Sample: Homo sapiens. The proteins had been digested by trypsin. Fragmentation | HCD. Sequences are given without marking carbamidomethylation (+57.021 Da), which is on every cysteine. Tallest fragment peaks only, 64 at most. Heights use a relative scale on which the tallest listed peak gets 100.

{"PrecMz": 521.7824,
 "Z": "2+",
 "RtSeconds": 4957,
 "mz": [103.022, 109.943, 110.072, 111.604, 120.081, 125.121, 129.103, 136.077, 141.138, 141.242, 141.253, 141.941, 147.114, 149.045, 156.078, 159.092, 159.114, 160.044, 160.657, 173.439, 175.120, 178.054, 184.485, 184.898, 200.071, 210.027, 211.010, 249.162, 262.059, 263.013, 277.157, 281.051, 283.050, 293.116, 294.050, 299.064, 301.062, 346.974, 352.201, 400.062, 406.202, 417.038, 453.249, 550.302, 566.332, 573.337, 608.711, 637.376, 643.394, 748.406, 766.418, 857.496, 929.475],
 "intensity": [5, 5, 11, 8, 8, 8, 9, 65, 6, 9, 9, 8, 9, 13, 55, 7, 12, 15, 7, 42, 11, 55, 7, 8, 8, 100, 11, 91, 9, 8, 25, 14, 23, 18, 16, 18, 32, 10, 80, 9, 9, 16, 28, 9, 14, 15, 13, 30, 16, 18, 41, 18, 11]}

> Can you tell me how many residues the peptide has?
9 residues long.

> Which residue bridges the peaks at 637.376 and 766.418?
It works out to 129.042, which fits glutamate (E) (residue mass 129.043).

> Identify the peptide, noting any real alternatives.
LYEALTPVH, probability 99%

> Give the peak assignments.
{"156.078": "y1+", "352.201": "y3+", "453.249": "y4+", "566.332": "y5+", "637.376": "y6+", "766.418": "y7+", "929.475": "y8+", "277.157": "b2+", "406.202": "b3+", "748.406": "y7-H2O+", "249.162": "a2+", "293.116": "internal YE", "110.072": "immonium H", "136.077": "immonium Y"}

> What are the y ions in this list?
y1, y3, y4, y5, y6, y7 and y8.

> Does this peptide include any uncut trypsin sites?
Zero.

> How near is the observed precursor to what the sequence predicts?
Calculation gives m/z 521.7820, hence an error of +0.7 ppm.

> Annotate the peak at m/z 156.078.
Identity of m/z 156.078: y1+ - the last residue (H), charge 1+.